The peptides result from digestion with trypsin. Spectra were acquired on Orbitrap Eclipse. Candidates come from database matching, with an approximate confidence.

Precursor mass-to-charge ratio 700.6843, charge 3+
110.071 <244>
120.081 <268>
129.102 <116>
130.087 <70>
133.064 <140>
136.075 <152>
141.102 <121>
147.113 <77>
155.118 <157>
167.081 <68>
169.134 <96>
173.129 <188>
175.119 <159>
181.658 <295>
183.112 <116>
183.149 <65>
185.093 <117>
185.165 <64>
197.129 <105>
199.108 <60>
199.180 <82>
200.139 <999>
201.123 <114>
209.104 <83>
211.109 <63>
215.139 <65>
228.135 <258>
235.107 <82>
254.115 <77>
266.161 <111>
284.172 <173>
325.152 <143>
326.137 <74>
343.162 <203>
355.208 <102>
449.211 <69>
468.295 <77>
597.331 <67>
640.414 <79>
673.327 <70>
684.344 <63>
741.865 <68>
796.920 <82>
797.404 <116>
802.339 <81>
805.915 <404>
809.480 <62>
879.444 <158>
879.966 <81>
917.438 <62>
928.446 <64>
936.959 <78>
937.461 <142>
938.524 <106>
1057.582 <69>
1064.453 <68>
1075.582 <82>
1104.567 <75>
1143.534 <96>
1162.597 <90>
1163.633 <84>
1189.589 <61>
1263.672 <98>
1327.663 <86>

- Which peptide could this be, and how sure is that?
  NIDFPSYTSHELVEIAHK (prob. 0.99)

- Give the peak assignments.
  110.07 = Imm-H, 120.08 = Imm-F, 129.10 = y1-H2O, 130.09 = y1-NH3, 136.08 = Imm-Y, 147.11 = y1, 167.08 = int(PS-H2O), 185.09 = int(PS), 200.14 = a2, 209.10 = int(AH), 211.11 = b2-NH3, 228.14 = b2, 266.16 = y2-H2O, 284.17 = y2, 325.15 = b3-H2O, 326.14 = b3-NH3, 343.16 = b3, 355.21 = y3, 468.30 = y4, 597.33 = y5, 796.92 = y14-H2O++, 797.40 = y14-NH3++, 805.92 = y14++, 809.48 = y7, 879.44 = y15++, 928.45 = y16-NH3++, 936.96 = y16++, 937.46 = y16++ iso1, 938.52 = y8, 1057.58 = y9-H2O, 1075.58 = y9, 1263.67 = y11

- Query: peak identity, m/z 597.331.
  m/z 597.331 corresponds to y5, i.e. the last 5 residues (EIAHK), charge 1+.

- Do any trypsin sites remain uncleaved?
  Missed cleavages: none.